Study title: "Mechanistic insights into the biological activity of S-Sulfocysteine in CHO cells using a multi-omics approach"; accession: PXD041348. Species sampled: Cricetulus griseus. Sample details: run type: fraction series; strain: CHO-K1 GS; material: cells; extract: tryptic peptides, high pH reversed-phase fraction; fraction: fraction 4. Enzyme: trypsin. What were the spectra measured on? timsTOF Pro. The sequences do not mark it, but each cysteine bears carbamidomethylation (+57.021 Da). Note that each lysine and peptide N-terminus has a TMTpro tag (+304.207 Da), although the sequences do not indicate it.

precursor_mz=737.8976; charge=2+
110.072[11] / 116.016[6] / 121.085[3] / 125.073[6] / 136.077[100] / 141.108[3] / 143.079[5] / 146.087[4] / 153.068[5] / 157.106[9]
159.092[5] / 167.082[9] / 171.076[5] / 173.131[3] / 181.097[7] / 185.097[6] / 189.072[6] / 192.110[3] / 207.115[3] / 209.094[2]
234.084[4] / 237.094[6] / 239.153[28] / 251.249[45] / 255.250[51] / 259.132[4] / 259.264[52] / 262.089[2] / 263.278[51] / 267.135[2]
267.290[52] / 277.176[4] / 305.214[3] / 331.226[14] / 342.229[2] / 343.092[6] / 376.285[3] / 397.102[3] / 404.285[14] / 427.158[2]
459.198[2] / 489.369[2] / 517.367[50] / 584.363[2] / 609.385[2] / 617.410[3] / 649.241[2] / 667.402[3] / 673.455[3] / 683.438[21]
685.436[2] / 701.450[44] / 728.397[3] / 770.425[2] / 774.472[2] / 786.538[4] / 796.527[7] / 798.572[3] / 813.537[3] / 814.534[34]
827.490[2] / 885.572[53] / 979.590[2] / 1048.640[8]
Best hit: VIPSLAYCTF
P(correct): 0.99
PTMs: only the fixed ones; Elemental formula: C63[13C]7H108N12[15N]2O18S; Theoretical neutral mass: 1473.7862 Da; Backbone bonds with an ion: 7 of 9; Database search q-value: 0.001; Precursor neutral mass: 1473.781 Da; Specificity: one end was not made by the enzyme; Order not fixed by the main ion series: P3-S4, T9-F10
Annotated peaks: {"Imm-Y": 136.08, "y2": 267.14, "tag ion": 305.21, "a1": 376.29, "b1": 404.29, "y3": 427.16, "a2": 489.37, "b2": 517.37, "a4": 673.46, "b4-H2O": 683.44, "b4": 701.45, "a5": 786.54, "b5-H2O": 796.53, "b5": 814.53, "b6": 885.57, "b7": 1048.64}